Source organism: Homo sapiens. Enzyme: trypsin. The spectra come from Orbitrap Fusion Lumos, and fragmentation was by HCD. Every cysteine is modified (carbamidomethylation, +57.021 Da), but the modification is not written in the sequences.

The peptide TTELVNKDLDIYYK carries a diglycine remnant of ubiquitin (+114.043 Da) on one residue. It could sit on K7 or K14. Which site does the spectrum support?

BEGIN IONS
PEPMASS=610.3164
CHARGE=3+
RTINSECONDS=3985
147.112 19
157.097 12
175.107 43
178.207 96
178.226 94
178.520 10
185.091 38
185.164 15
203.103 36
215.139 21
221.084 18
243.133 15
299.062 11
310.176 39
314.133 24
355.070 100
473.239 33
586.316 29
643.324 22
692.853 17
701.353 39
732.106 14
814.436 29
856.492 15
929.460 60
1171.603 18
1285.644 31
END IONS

The location is K7: TTELVNK[+114.0429]DLDIYYK. y2 at 310.176, y5 at 701.353 and y7 at 929.460 can be explained by K7 but not by K14.

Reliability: near certain, 99%
Interpreted peaks:
147.112  y1
175.107  a2
185.091  b2-H2O
203.103  b2
215.139  int EL-CO
243.133  int EL
310.176  y2
314.133  b3-H2O
473.239  y3
586.316  y4
643.324  y9++
692.853  y10++
701.353  y5
814.436  y6
929.460  y7
1171.603  y8
1285.644  y9